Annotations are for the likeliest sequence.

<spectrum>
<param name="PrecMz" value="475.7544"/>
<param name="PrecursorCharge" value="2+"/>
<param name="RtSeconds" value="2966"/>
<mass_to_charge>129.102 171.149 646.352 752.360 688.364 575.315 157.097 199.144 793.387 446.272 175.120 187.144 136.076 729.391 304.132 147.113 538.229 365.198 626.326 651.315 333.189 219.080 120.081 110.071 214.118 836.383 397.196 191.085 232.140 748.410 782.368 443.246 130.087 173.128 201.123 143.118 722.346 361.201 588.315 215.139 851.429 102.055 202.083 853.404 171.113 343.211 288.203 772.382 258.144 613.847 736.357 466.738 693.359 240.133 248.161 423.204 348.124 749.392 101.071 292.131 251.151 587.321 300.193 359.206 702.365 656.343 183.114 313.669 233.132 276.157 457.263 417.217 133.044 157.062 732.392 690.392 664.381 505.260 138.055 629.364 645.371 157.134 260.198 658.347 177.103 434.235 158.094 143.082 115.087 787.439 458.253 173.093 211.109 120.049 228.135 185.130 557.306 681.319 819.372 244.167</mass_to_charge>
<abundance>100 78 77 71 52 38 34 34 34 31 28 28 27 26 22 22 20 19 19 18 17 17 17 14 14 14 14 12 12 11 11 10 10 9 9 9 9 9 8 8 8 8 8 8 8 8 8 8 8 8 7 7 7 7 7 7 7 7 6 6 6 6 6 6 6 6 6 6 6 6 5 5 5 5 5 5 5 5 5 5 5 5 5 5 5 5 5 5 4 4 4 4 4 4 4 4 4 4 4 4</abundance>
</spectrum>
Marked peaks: 158.094: y1-NH3, 171.149: a2, 175.120: y1, 199.144: b2, 300.193: b3, 359.206: y3-CH4SO, 417.217: y7-H2O++, 423.204: y3, 538.229: y4, 651.315: y5, 688.364: y6-CH4SO, 752.360: y6, 851.429: y7
Match: VVTLDTM(ox)R, probability 0.99
PTMs: oxidation on M7
Elemental formula: C39H71N11O14S
Monoisotopic mass: 949.4903 Da
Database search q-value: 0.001
Neutral mass: 949.494 Da
Probably mixed in: GVM(ox)AELTGR/2 at m/z 475.24, with 157.097: b2, 232.140: y2, 304.132: b3, 333.189: y3, 446.272: y4, 575.315: y5, 646.352: y6, 793.387: y7

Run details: Protein digestion was performed with trypsin. Instrument: Orbitrap Exploris 480; fragmentation: HCD.